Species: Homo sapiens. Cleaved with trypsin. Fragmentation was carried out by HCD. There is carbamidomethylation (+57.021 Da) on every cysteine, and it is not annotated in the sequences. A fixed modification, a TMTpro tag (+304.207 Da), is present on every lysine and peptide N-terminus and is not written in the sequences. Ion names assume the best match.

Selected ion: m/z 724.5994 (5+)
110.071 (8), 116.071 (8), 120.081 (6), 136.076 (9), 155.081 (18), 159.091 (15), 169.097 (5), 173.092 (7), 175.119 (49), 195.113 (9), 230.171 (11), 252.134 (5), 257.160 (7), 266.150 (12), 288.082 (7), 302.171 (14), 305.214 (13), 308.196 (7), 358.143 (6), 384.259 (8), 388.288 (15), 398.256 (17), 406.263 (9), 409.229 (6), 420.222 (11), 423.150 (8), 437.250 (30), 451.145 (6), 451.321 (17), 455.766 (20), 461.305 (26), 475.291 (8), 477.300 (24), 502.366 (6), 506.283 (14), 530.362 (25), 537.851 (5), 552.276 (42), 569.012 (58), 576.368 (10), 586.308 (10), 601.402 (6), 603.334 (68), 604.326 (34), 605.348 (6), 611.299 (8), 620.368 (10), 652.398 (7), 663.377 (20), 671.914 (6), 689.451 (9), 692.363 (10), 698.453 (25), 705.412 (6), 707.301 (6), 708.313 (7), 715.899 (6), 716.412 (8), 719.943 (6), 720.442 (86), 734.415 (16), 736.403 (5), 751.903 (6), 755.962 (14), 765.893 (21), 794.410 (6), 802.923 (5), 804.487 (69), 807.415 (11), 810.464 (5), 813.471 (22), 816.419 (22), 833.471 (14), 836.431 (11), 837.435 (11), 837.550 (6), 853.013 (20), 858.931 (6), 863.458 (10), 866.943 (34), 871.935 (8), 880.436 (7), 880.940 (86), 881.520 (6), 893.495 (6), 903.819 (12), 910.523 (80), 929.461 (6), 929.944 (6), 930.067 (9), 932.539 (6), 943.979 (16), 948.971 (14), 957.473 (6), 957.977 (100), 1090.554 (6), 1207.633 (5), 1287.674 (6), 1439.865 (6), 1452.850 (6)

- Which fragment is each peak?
  y1 at 175.119, y3 at 409.229, y4 at 506.283, y5 at 603.334, y5++ at 302.171, y6 at 716.412, y7 at 813.471, y8 at 910.523, y8++ at 455.766, y9++ at 671.914, y10 at 1439.865, y10++ at 720.442, y11++ at 755.962, y12++ at 804.487, y13++ at 853.013, y13+++ at 569.012, y14++ at 881.520, y15+++ at 620.368, b1 at 406.263, b2 at 477.300, b3 at 663.377, b4 at 734.415, b5 at 863.458, b8 at 1207.633, b8++ at 604.326, b11++ at 765.893, b12++ at 816.419, b13++ at 880.940, b14++ at 929.461, b15++ at 957.977, b18++ at 1090.554, b20+++ at 903.819, y5-NH3 at 586.308, y8-NH3 at 893.495, b9-NH3 at 1287.674, b10-H2O++ at 692.363, b12-H2O++ at 807.415, b13-H2O++ at 871.935, b15-H2O++ at 948.971, internal PG at 155.081, internal PA at 169.097, internal PP at 195.113, internal PGP at 252.134, internal PPA at 266.150, internal PPL at 308.196, internal PGPPA at 420.222, internal PK-CO at 502.366, internal PK at 530.362, internal APK at 601.402, internal PAPK at 698.453, internal PKPPL at 837.550, imm H at 110.071, imm W at 159.091, cleaved tag at 305.214

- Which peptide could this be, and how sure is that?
  TAWAETSRPPETEPGPPAPKPPLPPPHR, 0.99

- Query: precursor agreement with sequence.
  Calc. m/z 724.5994, error +0.1 ppm.

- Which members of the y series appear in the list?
  y1, y3, y4, y5, y6, y7, y8, y9, y10, y11, y12, y13, y14 and y15.